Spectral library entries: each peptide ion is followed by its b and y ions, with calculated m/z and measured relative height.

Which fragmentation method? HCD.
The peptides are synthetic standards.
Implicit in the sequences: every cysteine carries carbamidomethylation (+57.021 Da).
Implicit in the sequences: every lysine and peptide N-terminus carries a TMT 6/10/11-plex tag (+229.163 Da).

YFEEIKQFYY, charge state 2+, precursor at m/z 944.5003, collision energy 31
[
772.432; 1.00 = b8^2
853.963; 0.88 = b9^2
698.897; 0.69 = b7^2
798.387; 0.37 = b4
634.868; 0.35 = b6^2
977.529; 0.31 = y5
393.234; 0.30 = b1
911.471; 0.26 = b5
1495.767; 0.26 = y9
669.345; 0.20 = b3
1090.613; 0.19 = y6
1348.699; 0.15 = y8
540.302; 0.14 = b2
1219.656; 0.14 = y7
1268.729; 0.06 = b6
1396.788; 0.03 = b7
345.145; 0.02 = y2
]

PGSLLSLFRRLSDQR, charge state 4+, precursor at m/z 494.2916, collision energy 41
[
303.178; 1.00 = y2
471.276; 0.50 = b3
557.996; 0.38 = b13^3
584.361; 0.35 = b4
175.119; 0.10 = y1
384.244; 0.10 = b2
618.321; 0.07 = y5
639.357; 0.06 = y10^2
697.445; 0.05 = b5
600.682; 0.04 = b14^3
452.949; 0.03 = b10^3
505.237; 0.03 = y4
784.477; 0.03 = b6
824.468; 0.03 = y14^2
695.899; 0.02 = y11^2
387.714; 0.01 = y6^2
426.574; 0.01 = y10^3
464.269; 0.01 = y11^3
519.654; 0.01 = b12^3
595.841; 0.01 = y9^2
795.957; 0.01 = y13^2
]

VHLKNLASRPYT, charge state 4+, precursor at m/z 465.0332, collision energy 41
[
466.298; 1.00 = b2
329.239; 0.73 = b1
694.352; 0.31 = y6
233.652; 0.22 = b2^2
623.315; 0.22 = y5
525.845; 0.15 = b5^2
350.899; 0.14 = b5^3
380.182; 0.11 = y3
468.823; 0.09 = b4^2
312.885; 0.08 = b4^3
639.872; 0.08 = y9^2
921.479; 0.08 = y8
807.436; 0.07 = y7
579.382; 0.04 = b3
120.066; 0.03 = y1
283.129; 0.03 = y2
388.594; 0.03 = b6^3
536.283; 0.02 = y4
290.194; 0.01 = b3^2
]

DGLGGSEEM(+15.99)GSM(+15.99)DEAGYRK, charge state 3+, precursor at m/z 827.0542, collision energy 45
[
345.197; 1.00 = b1
376.276; 0.89 = y1
476.774; 0.89 = y6^2
402.219; 0.84 = b2
845.420; 0.78 = b7
716.378; 0.61 = b6
629.346; 0.60 = b5
412.253; 0.56 = y5^2
515.303; 0.51 = b3
572.324; 0.50 = b4
974.463; 0.50 = b8
952.541; 0.30 = y6
823.499; 0.21 = y5
534.288; 0.14 = y7^2
376.734; 0.11 = y4^2
752.462; 0.11 = y4
1067.568; 0.10 = y7
348.224; 0.07 = y3^2
266.692; 0.05 = y2^2
532.377; 0.04 = y2
695.440; 0.03 = y3
1121.498; 0.03 = b9
607.805; 0.02 = y8^2
679.832; 0.02 = y10^2
1178.520; 0.02 = b10
1850.810; 0.02 = y14
954.419; 0.01 = y15^2
]

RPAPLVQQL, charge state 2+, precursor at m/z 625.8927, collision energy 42
[
382.753; 1.00 = b5^2
326.211; 0.51 = b4^2
496.316; 0.48 = b7^2
386.271; 0.47 = b1
432.287; 0.47 = b6^2
764.498; 0.40 = b5
863.566; 0.24 = b6
132.102; 0.19 = y1
991.625; 0.11 = b7
554.361; 0.10 = b3
260.160; 0.09 = y2
483.324; 0.08 = b2
560.345; 0.08 = b8^2
651.414; 0.06 = b4
697.424; 0.02 = y6
388.219; 0.01 = y3
]

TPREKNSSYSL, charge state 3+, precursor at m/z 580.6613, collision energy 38
[
219.134; 1.00 = y2
705.383; 0.63 = y10^2
132.102; 0.55 = y1
331.218; 0.55 = b1
679.893; 0.31 = b8^2
761.425; 0.24 = b9^2
514.285; 0.19 = y7^2
292.690; 0.16 = b3^2
804.941; 0.13 = b10^2
357.211; 0.08 = b4^2
636.377; 0.08 = b7^2
]

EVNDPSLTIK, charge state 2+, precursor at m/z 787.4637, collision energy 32
[
687.351; 1.00 = b4
887.576; 0.76 = y6
376.276; 0.28 = y1
359.213; 0.22 = b1
590.407; 0.13 = y3
458.281; 0.12 = b2
489.360; 0.10 = y2
572.324; 0.09 = b3
1116.646; 0.06 = y8
1085.568; 0.05 = b8
703.492; 0.04 = y4
790.524; 0.04 = y5
984.520; 0.04 = b7
1002.603; 0.04 = y7
1215.715; 0.04 = y9
871.436; 0.03 = b6
1198.652; 0.03 = b9
]

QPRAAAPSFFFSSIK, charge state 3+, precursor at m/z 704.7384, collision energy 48
[
120.081; 1.00 = Imm-F
376.276; 0.33 = y1
358.229; 0.31 = b1
663.424; 0.10 = y4
504.793; 0.09 = b8^2
576.392; 0.08 = y3
489.360; 0.07 = y2
306.195; 0.06 = b3^2
461.277; 0.05 = b7^2
412.751; 0.04 = b6^2
377.232; 0.03 = b5^2
578.327; 0.03 = b9^2
611.383; 0.03 = b3
810.492; 0.03 = y5
824.494; 0.03 = b6
1008.579; 0.03 = b8
341.714; 0.02 = b4^2
651.861; 0.02 = b10^2
753.457; 0.02 = b5
682.420; 0.01 = b4
1155.647; 0.01 = b9
]

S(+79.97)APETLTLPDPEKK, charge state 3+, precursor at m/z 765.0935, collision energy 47
[
480.318; 1.00 = y4^2
376.276; 0.46 = y1
397.169; 0.38 = b1
959.629; 0.36 = y4
733.534; 0.14 = y2
367.270; 0.13 = y2^2
586.358; 0.13 = y6^2
468.206; 0.12 = b2
694.301; 0.11 = b4
1171.709; 0.06 = y6
431.792; 0.05 = y3^2
795.349; 0.03 = b5
800.490; 0.03 = y10^2
862.576; 0.03 = y3
1074.656; 0.01 = y5
]

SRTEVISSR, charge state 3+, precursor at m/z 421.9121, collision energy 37
[
462.267; 1.00 = y4
349.183; 0.73 = y3
175.119; 0.69 = y1
561.336; 0.60 = y5
352.200; 0.59 = b4^2
690.378; 0.28 = y6
791.426; 0.27 = y7
401.735; 0.24 = b5^2
458.277; 0.23 = b6^2
545.309; 0.22 = b8^2
501.793; 0.18 = b7^2
237.155; 0.17 = b2^2
262.151; 0.15 = y2
802.462; 0.12 = b5
317.202; 0.08 = b1
703.394; 0.08 = b4
287.679; 0.04 = b3^2
474.267; 0.04 = y8^2
231.637; 0.02 = y4^2
]

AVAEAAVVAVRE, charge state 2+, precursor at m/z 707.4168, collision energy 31
[
633.890; 1.00 = b11^2
301.207; 0.83 = b1
400.276; 0.70 = b2
1014.558; 0.55 = y10
600.355; 0.47 = b4
742.430; 0.46 = b6
841.498; 0.42 = b7
814.478; 0.41 = y8
1113.626; 0.41 = y11
471.313; 0.37 = b3
743.441; 0.28 = y7
671.393; 0.26 = b5
940.567; 0.26 = b8
943.521; 0.21 = y9
672.404; 0.18 = y6
1011.604; 0.17 = b9
474.267; 0.15 = y4
573.336; 0.14 = y5
304.162; 0.11 = y2
403.230; 0.09 = y3
1110.672; 0.06 = b10
372.224; 0.04 = y7^2
]

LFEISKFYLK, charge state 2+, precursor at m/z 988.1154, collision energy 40
[
619.365; 1.00 = b3
376.276; 0.88 = y1
343.254; 0.82 = b1
489.360; 0.42 = y2
490.323; 0.39 = b2
799.492; 0.37 = y4
652.423; 0.34 = y3
732.449; 0.32 = b4
1243.781; 0.21 = y6
819.481; 0.20 = b5
743.939; 0.19 = b8^2
800.481; 0.18 = b9^2
1176.739; 0.18 = b6
662.407; 0.16 = b7^2
1323.808; 0.16 = b7
678.936; 0.13 = y7^2
816.992; 0.12 = y9^2
1486.871; 0.12 = b8
588.873; 0.11 = b6^2
622.394; 0.11 = y6^2
1356.865; 0.10 = y7
1156.749; 0.08 = y5
578.878; 0.07 = y5^2
1485.908; 0.07 = y8
1599.955; 0.05 = b9
1632.977; 0.05 = y9
]

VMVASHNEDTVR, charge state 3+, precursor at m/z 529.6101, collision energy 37
[
733.348; 1.00 = y6
717.417; 0.78 = b5
630.385; 0.76 = b4
559.348; 0.68 = b3
460.279; 0.58 = b2
375.235; 0.43 = y3
619.305; 0.38 = y5
175.119; 0.36 = y1
435.707; 0.33 = y7^2
329.239; 0.27 = b1
490.262; 0.23 = y4
484.763; 0.18 = b7^2
606.798; 0.15 = b9^2
870.406; 0.13 = y7
427.741; 0.11 = b6^2
957.438; 0.10 = y8
479.223; 0.09 = y8^2
549.284; 0.08 = b8^2
1028.476; 0.07 = y9
274.187; 0.05 = y2
514.741; 0.03 = y9^2
629.796; 0.03 = y11^2
657.321; 0.03 = b10^2
564.276; 0.02 = y10^2
1127.544; 0.02 = y10
854.476; 0.01 = b6
1258.584; 0.01 = y11
]